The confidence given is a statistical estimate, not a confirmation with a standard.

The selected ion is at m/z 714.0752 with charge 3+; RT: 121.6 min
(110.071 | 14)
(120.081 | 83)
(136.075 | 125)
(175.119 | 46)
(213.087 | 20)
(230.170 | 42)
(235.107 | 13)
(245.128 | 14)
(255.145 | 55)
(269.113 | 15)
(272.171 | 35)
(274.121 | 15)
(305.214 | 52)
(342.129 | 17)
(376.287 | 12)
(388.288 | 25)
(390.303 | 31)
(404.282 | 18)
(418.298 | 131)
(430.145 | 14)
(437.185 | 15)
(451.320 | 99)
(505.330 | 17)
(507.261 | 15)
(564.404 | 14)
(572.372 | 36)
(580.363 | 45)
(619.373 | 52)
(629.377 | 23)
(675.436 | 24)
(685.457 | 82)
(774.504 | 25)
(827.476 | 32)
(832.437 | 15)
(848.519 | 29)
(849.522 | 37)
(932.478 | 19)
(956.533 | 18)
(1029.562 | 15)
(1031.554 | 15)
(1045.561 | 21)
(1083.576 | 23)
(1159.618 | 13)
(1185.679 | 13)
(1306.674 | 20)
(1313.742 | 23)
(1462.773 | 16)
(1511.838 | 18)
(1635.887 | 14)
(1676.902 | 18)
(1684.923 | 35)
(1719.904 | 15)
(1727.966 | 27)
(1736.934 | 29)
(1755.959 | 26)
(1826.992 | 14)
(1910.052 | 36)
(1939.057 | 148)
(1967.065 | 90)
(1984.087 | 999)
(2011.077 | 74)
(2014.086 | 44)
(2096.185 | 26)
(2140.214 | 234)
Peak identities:
175.119	y1
272.171	y2
629.377	y5
827.476	y7
1635.887	y14
1736.934	y15
404.282	b1
505.330	b2
675.436	b4
774.504	b5
1185.679	b8
1313.742	b9
1511.838	b11
1755.959	b13
255.145	y2-NH3
1719.904	y15-NH3
376.287	a1
1727.966	a13
2140.214	parent
120.081	imm F
305.214	cleaved tag
Leading candidate: [+304.2071]-VTLGVFIEQPTPFLPR + a sodium ion in place of a proton (+21.982 Da) (site open)
Assignment confidence: 90%
From protein: Procollagen-lysine,2-oxoglutarate 5-dioxygenase 2 (Plod2, Q9R0B9); Position in protein: 298-313; Organism: Mus musculus

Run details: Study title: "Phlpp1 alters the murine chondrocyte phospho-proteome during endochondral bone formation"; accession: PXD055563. Organism: Mus musculus. Cleavage enzyme: trypsin. MS used: Orbitrap Fusion Lumos.